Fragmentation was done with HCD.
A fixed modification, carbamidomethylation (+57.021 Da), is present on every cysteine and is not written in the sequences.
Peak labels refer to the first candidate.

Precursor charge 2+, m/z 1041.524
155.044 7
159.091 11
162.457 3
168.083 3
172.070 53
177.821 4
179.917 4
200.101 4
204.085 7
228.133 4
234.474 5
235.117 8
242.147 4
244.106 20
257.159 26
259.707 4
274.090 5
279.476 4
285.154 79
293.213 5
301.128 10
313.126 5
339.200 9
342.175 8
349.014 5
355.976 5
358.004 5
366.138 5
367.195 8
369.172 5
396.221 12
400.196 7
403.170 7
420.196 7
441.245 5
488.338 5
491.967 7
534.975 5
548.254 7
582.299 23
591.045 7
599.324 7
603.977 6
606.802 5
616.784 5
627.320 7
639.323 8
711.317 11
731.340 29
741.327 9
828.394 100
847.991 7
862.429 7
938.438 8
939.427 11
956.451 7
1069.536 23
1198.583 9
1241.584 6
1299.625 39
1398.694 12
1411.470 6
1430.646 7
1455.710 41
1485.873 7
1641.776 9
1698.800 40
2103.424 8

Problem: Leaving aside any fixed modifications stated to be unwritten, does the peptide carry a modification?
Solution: No modifications to list.

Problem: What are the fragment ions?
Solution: {"y7": 731.340, "y8 +P": 828.394, "y9 +Q": 956.451, "y10 +I": 1069.536, "y11 +E": 1198.583, "y12 +T": 1299.625, "y13 +V": 1398.694, "y14 +G": 1455.710, "y15 +W": 1641.776, "y16 +G": 1698.800, "b2 +GN": 172.070, "b3 +I": 285.154, "b5 +VG": 441.245, "b6 +W": 627.320, "y9-NH3": 939.427, "b2-NH3": 155.044, "b4-NH3": 367.195, "a3": 257.159, "a6": 599.324, "internal-AQ": 200.101, "internal-NI": 228.133, "internal-PH": 235.117, "internal-IQ": 242.147, "internal-GW": 244.106, "internal-GWG": 301.128, "internal-IQP": 339.200, "internal-VGWG": 400.196, "internal-QPHG": 420.196, "internal-PHGGAQ": 548.254, "W immonium": 159.091}

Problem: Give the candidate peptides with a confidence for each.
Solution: GNIVGWGVTEIQPHGGAQYV - confident